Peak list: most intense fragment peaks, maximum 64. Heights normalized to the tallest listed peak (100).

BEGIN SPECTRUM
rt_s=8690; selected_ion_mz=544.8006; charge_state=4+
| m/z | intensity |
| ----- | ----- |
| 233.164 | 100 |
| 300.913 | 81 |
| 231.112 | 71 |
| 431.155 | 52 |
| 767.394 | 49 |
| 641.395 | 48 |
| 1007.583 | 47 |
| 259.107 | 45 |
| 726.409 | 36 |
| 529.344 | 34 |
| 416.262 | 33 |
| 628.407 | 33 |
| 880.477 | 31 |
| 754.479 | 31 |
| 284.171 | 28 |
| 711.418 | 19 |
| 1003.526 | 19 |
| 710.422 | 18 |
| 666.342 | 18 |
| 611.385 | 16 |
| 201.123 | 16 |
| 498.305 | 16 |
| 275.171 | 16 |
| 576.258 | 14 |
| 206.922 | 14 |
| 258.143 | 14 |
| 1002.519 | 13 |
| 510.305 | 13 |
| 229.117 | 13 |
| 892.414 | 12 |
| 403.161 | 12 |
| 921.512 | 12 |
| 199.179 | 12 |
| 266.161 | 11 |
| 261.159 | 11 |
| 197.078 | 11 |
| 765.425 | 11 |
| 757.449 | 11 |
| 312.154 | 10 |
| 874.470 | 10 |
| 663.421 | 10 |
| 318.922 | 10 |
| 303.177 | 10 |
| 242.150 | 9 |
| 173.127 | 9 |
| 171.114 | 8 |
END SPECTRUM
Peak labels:
m/z 233.164: a2
m/z 261.159: b2
m/z 266.161: y2-H2O
m/z 284.171: y2
m/z 498.305: y4
m/z 611.385: y5
m/z 726.409: y6
m/z 1007.583: y9
Ranked matches:
#1 FLQFINDKYPALDITLHK (90%)
Elemental formula: C104H158N24O27
Calculated monoisotopic mass: 2175.1728 Da
Bonds covered: 6 of 17
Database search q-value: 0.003
From protein: Serine/threonine-protein kinase PSK1 (PSK1, P31374)
Taxon: Saccharomyces cerevisiae
Order taken from the database: F1-L2, Q3-Y9, P10-L12, T15-L16, H17-K18
Likely also present: ERLPTLYEVLIQR (3+, m/z 543.98): y2 303.177, y3 416.262, y4 529.344, y5 628.407, y6 757.449, b8 1002.519

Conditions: Taxonomy: Saccharomyces cerevisiae. The sample: material: whole cell lysate, affinity pulldown eluate; medium: YPD; time: mid-exponential phase. Proteolysis: trypsin. Note that the instrument was Q Exactive.